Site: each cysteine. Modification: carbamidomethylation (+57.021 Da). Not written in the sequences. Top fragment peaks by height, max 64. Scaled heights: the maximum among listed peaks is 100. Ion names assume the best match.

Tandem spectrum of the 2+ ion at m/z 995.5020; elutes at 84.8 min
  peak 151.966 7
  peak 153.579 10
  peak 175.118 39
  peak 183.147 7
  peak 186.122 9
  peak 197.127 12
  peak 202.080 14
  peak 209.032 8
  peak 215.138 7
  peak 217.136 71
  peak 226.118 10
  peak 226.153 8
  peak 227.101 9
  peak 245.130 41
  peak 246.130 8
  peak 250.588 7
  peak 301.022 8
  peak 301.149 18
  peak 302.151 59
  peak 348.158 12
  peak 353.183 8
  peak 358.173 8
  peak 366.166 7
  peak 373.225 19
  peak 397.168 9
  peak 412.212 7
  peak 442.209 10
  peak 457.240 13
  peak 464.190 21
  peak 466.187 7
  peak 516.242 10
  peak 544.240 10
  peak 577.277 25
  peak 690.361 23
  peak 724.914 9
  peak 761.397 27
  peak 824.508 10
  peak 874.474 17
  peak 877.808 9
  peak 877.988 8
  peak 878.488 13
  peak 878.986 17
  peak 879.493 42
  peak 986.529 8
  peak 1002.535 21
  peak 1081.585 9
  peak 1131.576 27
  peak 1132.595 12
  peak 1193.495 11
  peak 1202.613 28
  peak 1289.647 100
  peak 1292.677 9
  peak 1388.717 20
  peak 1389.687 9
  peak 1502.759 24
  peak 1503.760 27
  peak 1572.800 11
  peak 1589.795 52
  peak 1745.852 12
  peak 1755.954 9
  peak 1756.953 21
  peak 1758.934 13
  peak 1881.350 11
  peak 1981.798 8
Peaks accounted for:
175.118,y(1)
202.080,int SN
217.136,a(2)
245.130,b(2)
301.149,int VSN
302.151,b(3)
358.173,int GVSN
464.190,y(3)
577.277,y(4)
690.361,y(5)
761.397,y(6)
874.474,y(7)
1002.535,y(8)
1131.576,y(9)
1202.613,y(10)
1289.647,y(11)
1388.717,y(12)
1502.759,y(13)
1503.760,y(13) 13C
1589.795,y(14)
Rank 1: MIGVSNVSAEQLALLCER (very high)
Molecular formula: C83H144N24O28S2
Theoretical neutral mass: 1989.0023 Da
Precursor error: -6.5 ppm
Explained intensity: 58%
Bonds covered: 15 of 17
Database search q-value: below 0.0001
Protein: Putative 2,5-diketo-D-gluconic acid reductase (NITMOv2_2022, A0A0K2GC65)
Protein positions: 151-168
Neutral mass: 1988.989 Da
Order taken from the database: M1-I2, C16-E17

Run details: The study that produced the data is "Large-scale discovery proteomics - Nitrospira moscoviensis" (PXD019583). The sample is from Nitrospira moscoviensis. Sample details: run type: fraction series; strain: M-1; genome: NZ_CP011801.1; material: cells; medium: NOB mineral salts medium with nitrite; setting: membrane bioreactor, steady state; extract: soluble protein fraction, high pH reversed-phase fractionated; fraction: high pH fraction 6. Peptides were produced with trypsin as the protease. The experiment used Q Exactive as its mass spectrometer.